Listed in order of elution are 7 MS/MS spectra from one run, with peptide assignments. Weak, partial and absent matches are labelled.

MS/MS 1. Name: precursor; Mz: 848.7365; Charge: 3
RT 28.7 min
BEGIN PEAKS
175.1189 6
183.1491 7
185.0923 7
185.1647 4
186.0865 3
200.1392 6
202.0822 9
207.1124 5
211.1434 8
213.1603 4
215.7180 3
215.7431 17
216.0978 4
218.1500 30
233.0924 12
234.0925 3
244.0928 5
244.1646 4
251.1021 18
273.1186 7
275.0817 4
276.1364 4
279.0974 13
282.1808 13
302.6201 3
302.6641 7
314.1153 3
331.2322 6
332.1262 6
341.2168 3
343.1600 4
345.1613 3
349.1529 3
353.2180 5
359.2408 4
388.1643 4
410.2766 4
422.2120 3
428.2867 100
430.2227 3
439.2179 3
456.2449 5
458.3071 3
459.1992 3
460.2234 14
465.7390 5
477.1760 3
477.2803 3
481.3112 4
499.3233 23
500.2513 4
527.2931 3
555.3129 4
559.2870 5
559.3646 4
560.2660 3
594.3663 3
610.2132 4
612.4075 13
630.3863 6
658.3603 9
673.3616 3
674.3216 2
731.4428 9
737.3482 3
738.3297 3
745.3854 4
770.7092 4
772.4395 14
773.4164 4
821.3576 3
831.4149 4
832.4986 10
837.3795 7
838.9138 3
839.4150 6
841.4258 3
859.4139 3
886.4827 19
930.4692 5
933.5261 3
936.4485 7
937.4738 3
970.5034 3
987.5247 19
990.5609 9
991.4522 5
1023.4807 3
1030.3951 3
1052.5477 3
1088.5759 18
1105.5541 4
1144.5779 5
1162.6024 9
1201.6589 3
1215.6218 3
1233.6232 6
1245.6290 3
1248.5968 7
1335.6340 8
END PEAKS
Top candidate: YDPSM[+15.9949]KVVSNASC[+57.0215]TTNC[+57.0215]LAPLAK picked at isotope +1
How sure: near certain
Molecular formula: C106H175N29O37S3 | Theoretical neutral mass: 2542.1866 Da | Intensity explained: 63%
Ion assignments: 218.1500 (y2); 331.2322 (y3); 428.2867 (y4); 499.3233 (y5); 612.4075 (y6); 772.4395 (y7); 886.4827 (y8); 987.5247 (y9); 1088.5759 (y10); 1248.5968 (y11); 1335.6340 (y12); 279.0974 (b2); 610.2132 (b5); 837.3795 (b7); 936.4485 (b8); 1023.4807 (b9); 200.1392 (y2-H2O); 410.2766 (y4-H2O); 970.5034 (y9-NH3); 560.2660 (b10-H2O++); 251.1021 (a2); 183.1491 (internal PL-CO); 185.0923 (internal PS); 186.0865 (internal NA); 202.0822 (internal SN); 211.1434 (internal PL); 216.0978 (internal TN); 273.1186 (internal SNA); 275.0817 (internal NC[+57.0215]); 276.1364 (internal M[+15.9949]K); 282.1808 (internal LAP); 314.1153 (internal PSM[+15.9949]-H2O); 332.1262 (internal PSM[+15.9949]); 345.1613 (internal C[+57.0215]LA); 353.2180 (internal APLA); 388.1643 (internal NC[+57.0215]L); 459.1992 (internal NC[+57.0215]LA); 460.2234 (internal PSM[+15.9949]K); 477.1760 (internal C[+57.0215]TTN); 559.2870 (internal PSM[+15.9949]KV); 658.3603 (internal PSM[+15.9949]KVV)

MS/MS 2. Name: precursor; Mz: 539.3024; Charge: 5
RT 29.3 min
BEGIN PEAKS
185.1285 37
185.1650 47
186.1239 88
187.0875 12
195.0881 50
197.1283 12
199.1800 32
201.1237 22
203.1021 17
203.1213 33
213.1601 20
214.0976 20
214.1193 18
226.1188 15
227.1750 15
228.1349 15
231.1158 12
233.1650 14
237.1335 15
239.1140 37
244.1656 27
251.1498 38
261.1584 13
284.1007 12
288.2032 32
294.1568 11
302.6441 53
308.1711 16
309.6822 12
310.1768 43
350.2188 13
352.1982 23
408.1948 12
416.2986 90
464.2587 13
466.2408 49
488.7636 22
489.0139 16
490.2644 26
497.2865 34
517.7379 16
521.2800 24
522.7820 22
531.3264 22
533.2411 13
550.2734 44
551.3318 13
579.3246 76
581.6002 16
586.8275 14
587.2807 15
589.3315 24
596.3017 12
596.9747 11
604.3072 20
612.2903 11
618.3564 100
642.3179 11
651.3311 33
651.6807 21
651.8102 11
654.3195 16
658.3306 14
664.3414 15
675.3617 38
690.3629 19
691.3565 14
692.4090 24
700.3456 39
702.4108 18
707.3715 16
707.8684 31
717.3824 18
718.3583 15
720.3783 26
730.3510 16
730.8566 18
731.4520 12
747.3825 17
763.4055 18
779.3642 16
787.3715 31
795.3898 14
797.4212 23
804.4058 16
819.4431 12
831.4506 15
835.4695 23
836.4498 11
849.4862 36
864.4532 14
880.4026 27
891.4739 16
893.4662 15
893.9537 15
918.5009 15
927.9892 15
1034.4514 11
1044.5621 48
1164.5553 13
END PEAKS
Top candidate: THINLIVIGHVDSGKSTSTGHLIYK picked at isotope +2
How sure: very likely
Molecular formula: C120H196N34O36 | Theoretical neutral mass: 2689.4551 Da | Intensity explained: 15%
Ion assignments: 310.1768 (y2); 918.5009 (y8); 747.3825 (y14++); 893.9537 (y17++); 596.3017 (y17+++); 239.1140 (b2); 352.1982 (b3); 466.2408 (b4); 579.3246 (b5); 692.4090 (b6); 720.3783 (b14-NH3++); 551.3318 (a5)

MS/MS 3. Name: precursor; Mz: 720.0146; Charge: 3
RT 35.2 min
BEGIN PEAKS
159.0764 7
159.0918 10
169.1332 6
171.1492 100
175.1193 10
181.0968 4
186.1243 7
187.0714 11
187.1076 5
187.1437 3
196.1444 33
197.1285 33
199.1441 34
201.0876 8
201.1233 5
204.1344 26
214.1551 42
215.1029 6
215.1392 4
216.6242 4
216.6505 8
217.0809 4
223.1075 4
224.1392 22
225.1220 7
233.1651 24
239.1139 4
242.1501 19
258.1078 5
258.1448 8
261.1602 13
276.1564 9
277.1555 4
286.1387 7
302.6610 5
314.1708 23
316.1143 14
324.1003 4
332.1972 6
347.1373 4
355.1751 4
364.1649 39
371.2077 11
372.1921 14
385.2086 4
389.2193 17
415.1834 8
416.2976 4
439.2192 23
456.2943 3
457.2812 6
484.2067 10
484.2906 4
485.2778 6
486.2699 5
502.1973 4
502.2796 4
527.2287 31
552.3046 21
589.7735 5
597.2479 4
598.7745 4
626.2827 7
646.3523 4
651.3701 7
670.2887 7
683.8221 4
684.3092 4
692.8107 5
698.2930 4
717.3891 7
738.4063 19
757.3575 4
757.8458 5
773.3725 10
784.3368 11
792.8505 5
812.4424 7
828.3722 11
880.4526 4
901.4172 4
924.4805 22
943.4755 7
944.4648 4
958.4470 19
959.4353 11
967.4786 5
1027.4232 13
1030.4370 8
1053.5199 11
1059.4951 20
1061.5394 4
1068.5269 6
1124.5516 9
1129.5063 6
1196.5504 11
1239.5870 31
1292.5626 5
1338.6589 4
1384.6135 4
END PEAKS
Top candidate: QLFIAAEGMHTGQFVYC[+57.0215]GK picked at isotope +1
How sure: near certain
Molecular formula: C97H145N25O27S2 | Theoretical neutral mass: 2156.0183 Da | Intensity explained: 38%
Ion assignments: 204.1344 (y2); 364.1649 (y3); 527.2287 (y4); 773.3725 (y6); 901.4172 (y7); 958.4470 (y8); 1059.4951 (y9); 1196.5504 (y10); 598.7745 (y10++); 1384.6135 (y12); 692.8107 (y12++); 792.8505 (y14++); 828.3722 (y15++); 242.1501 (b2); 389.2193 (b3); 186.1243 (y2-H2O); 187.1076 (y2-NH3); 347.1373 (y3-NH3); 589.7735 (y10-H2O++); 784.3368 (y14-NH3++); 224.1392 (b2-H2O); 225.1220 (b2-NH3); 371.2077 (b3-H2O); 372.1921 (b3-NH3); 484.2906 (b4-H2O); 485.2778 (b4-NH3); 943.4755 (b9-H2O); 944.4648 (b9-NH3); 1239.5870 (b12-NH3); 214.1551 (a2); 258.1078 (internal AEG); 332.1972 (internal FIA); 385.2086 (internal IAAE)

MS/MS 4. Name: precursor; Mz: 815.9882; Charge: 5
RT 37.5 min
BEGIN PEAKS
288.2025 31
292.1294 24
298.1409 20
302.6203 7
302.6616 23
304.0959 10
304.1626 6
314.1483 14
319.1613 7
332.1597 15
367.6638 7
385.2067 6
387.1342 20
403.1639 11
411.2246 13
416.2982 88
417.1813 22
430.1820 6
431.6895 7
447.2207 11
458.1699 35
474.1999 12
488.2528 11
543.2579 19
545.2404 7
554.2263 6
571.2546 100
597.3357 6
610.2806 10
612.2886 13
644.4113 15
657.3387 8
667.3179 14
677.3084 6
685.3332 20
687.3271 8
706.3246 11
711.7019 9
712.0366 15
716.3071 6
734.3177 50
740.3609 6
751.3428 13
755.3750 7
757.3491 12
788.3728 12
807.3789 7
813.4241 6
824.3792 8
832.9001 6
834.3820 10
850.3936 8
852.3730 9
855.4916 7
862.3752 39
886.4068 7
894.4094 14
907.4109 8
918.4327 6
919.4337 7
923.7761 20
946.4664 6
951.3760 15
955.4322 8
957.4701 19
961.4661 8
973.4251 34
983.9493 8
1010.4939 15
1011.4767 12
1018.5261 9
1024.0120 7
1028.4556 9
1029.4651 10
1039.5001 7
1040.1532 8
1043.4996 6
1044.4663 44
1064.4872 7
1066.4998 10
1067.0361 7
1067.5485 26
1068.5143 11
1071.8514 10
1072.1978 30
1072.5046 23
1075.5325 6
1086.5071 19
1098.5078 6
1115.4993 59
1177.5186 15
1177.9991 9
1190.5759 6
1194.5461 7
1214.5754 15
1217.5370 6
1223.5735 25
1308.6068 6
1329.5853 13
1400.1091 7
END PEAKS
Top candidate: C[+57.0215]PEALYQPSFLGMEAVGIHETTFN[+0.9840]SIM[+15.9949]KC[+57.0215]DVDIRK picked at isotope +2
How sure: toss-up
Ion assignments: 416.2982 (y3); 1190.5759 (y20++); 387.1342 (b3); 458.1699 (b4); 571.2546 (b5); 734.3177 (b6); 862.3752 (b7); 716.3071 (b6-H2O); 1028.4556 (b9-H2O); 543.2579 (a5); 706.3246 (a6); 834.3820 (a7); 298.1409 (internal PEA); 314.1483 (internal PSF-H2O); 332.1597 (internal PSF); 411.2246 (internal PEAL); 1029.4651 (b9-H2O isotope)

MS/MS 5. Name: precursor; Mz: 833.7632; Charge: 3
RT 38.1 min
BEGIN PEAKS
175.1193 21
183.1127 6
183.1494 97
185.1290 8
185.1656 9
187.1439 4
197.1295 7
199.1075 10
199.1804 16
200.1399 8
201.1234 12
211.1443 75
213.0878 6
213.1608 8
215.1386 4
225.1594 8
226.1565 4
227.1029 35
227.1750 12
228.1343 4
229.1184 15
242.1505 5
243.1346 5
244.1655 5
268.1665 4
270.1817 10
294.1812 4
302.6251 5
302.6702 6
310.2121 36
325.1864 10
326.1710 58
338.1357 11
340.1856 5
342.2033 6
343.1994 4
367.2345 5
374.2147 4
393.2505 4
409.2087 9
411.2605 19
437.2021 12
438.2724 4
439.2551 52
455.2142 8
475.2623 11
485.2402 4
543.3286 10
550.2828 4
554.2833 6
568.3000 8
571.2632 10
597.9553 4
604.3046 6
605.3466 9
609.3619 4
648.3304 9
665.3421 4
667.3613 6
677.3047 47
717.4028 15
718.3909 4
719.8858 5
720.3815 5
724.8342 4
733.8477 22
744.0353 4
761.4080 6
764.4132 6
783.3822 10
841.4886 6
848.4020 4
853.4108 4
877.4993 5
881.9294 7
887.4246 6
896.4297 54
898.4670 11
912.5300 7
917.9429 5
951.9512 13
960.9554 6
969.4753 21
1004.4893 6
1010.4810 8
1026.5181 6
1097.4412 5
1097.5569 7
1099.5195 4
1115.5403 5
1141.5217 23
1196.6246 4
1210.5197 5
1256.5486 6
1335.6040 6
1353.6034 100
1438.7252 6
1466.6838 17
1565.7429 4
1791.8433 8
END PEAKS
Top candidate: GLVPIVEPEVLPDGDHDLETAQR
How sure: near certain
Molecular formula: C109H175N29O38 | Theoretical neutral mass: 2498.2653 Da | Intensity explained: 47%
Ion assignments: 175.1193 (y1); 374.2147 (y3); 475.2623 (y4); 604.3046 (y5); 969.4753 (y8); 485.2402 (y8++); 1141.5217 (y10); 571.2632 (y10++); 1256.5486 (y11); 1353.6034 (y12); 677.3047 (y12++); 1466.6838 (y13); 733.8477 (y13++); 1565.7429 (y14); 783.3822 (y14++); 1791.8433 (y16); 896.4297 (y16++); 960.9554 (y17++); 1010.4810 (y18++); 744.0353 (y20+++); 270.1817 (b3); 367.2345 (b4); 1335.6040 (y12-H2O); 724.8342 (y13-H2O++); 887.4246 (y16-H2O++); 951.9512 (y17-H2O++); 310.2121 (internal LVP); 326.1710 (internal VEP); 342.2033 (internal IVE); 439.2551 (internal PIVE); 455.2142 (internal VEPE)

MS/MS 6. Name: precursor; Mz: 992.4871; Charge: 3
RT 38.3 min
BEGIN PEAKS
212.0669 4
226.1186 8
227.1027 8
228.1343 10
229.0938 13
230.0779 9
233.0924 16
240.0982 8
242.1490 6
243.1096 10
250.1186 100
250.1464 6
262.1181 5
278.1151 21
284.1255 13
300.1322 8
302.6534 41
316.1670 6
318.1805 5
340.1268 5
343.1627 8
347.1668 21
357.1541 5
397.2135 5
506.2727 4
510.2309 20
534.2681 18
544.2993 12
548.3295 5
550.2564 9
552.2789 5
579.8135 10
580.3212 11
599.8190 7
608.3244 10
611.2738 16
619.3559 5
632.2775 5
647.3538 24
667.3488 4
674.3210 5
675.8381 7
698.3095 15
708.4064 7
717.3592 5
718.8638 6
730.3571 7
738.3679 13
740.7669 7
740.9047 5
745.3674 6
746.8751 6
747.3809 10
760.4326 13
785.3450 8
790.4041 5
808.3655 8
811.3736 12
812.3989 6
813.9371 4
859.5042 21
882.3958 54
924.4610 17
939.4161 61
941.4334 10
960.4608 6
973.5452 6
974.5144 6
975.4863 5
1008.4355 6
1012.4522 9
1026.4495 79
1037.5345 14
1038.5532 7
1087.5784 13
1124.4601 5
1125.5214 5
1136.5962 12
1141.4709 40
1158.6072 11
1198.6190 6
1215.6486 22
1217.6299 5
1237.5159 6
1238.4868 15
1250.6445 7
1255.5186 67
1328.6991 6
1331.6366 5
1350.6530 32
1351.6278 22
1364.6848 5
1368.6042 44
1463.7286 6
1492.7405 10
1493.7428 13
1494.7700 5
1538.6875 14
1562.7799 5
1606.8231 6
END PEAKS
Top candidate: NYPEGIHILVNNAGILNDSGPSSTYGDR picked at isotope +2
How sure: likely
Alternative assignments: NYPEGIHILVNN[+0.9840]AGILNDSGPSSTYGDR picked at isotope +1 - long shot; NYPEGIHILVN[+0.9840]NAGILNDSGPSSTYGDR picked at isotope +1 - long shot
Either deamidation, or the instrument picked a heavier isotope.
Ion assignments (best match): 347.1668 (y3); 510.2309 (y4); 611.2738 (y5); 698.3095 (y6); 785.3450 (y7); 882.3958 (y8); 939.4161 (y9); 1026.4495 (y10); 1141.4709 (y11); 1255.5186 (y12); 1368.6042 (y13); 1538.6875 (y15); 278.1151 (b2); 674.3210 (b6); 811.3736 (b7); 924.4610 (b8); 1037.5345 (b9); 1136.5962 (b10); 1250.6445 (b11); 1364.6848 (b12); 1492.7405 (b14); 746.8751 (b14++); 974.5144 (b18++); 1008.4355 (y10-H2O); 1124.4601 (y11-NH3); 1237.5159 (y12-H2O); 1238.4868 (y12-NH3); 1198.6190 (y23-NH3++); 357.1541 (b3-H2O); 738.3679 (b14-NH3++); 250.1186 (a2); 227.1027 (internal PE); 228.1343 (internal LN); 229.0938 (internal NN); 230.0779 (internal ND); 242.1490 (internal AGI); 243.1096 (internal NAG); 284.1255 (internal PEG); 300.1322 (internal NNA); 343.1627 (internal LND); 534.2681 (internal PEGIH); 647.3538 (internal PEGIHI); 747.3809 (b14++ isotope); 1493.7428 (b14 isotope)

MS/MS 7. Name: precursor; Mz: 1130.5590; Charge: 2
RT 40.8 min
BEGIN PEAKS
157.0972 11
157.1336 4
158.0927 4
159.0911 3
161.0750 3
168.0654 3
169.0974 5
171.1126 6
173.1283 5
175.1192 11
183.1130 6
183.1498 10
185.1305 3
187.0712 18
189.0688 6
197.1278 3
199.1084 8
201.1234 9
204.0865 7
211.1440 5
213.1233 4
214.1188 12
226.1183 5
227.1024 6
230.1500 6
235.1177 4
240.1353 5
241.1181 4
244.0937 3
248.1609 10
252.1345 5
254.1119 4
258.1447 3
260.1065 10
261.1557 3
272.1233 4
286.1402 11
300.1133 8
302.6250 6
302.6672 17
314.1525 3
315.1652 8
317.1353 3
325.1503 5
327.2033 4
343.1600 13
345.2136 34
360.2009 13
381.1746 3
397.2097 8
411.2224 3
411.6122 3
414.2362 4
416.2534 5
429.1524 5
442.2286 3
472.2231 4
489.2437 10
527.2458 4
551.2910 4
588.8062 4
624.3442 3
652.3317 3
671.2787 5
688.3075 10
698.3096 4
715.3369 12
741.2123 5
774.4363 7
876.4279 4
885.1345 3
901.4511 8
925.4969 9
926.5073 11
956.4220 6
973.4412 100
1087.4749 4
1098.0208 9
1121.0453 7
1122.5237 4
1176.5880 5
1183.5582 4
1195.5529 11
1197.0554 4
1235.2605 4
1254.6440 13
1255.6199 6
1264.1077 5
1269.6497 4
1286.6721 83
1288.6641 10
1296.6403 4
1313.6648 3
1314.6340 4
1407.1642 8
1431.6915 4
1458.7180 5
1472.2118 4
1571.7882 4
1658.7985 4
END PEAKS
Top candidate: C[+57.0215]RELEIGDPLTFLPEEGAGR picked at isotope +1
How sure: near certain
Molecular formula: C97H155N27O33S | Theoretical neutral mass: 2258.1001 Da | Intensity explained: 39%
Ion assignments: 175.1192 (y1); 360.2009 (y4); 489.2437 (y5); 715.3369 (y7); 1286.6721 (y12); 1458.7180 (y14); 1571.7882 (y15); 317.1353 (b2); 688.3075 (b5); 973.4412 (b8); 1183.5582 (b10); 1431.6915 (b12); 158.0927 (y1-NH3); 698.3096 (y7-NH3); 1269.6497 (y12-NH3); 300.1133 (b2-NH3); 429.1524 (b3-NH3); 671.2787 (b5-NH3); 956.4220 (b8-NH3); 1121.0453 (parent-H2O++); 286.1402 (internal IGD)

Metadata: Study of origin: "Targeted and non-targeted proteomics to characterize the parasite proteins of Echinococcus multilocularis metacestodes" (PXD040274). Sample from Echinococcus multilocularis. Recorded for this sample: material: metacestode vesicle tissue; method: nanoLC C18, Q Exactive, data-dependent label-free. Enzyme used for proteolysis: trypsin. The experiment used HCD for fragmentation.